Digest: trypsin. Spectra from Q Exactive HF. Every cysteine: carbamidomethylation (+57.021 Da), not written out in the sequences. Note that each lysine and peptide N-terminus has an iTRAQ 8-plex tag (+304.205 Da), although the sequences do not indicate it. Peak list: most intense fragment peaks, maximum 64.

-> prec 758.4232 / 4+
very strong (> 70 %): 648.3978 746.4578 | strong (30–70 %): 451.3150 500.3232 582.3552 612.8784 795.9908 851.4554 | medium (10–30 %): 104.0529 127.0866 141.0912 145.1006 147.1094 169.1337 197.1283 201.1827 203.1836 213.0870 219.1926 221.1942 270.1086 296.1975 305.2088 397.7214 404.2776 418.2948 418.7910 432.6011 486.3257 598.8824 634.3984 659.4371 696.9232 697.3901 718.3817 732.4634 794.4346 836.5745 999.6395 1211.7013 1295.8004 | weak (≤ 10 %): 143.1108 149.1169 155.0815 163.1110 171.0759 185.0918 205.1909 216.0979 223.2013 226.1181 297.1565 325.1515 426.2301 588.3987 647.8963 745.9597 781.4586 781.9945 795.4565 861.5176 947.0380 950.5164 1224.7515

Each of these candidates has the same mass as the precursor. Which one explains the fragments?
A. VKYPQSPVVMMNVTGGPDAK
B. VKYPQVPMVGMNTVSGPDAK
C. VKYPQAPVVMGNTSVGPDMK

Selected: C, VKYPQAPVVMGNTSVGPDMK.

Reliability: 0.99
Peak identities:
- y1, 451.3150
- y2, 582.3552
- y3, 697.3901
- y4, 794.4346
- y4²⁺, 397.7214
- y5, 851.4554
- y5²⁺, 426.2301
- y6, 950.5164
- b1, 404.2776
- b2, 836.5745
- b2²⁺, 418.7910
- b3, 999.6395
- b3²⁺, 500.3232
- b5, 1224.7515
- b5²⁺, 612.8784
- b6, 1295.8004
- b6²⁺, 648.3978
- b7²⁺, 696.9232
- b8²⁺, 746.4578
- b9²⁺, 795.9908
- b10²⁺, 861.5176
- b12²⁺, 947.0380
- internal GP-CO, 127.0866
- internal GP, 155.0815
- internal PV-CO, 169.1337
- internal PD-CO, 185.0918
- internal PV, 197.1283
- internal PD, 213.0870
- internal NT, 216.0979
- internal PQ, 226.1181
- internal GPD, 270.1086
- internal PVV, 296.1975
- internal PQA, 297.1565
- imm. M, 104.0529
- tag ion, 305.2088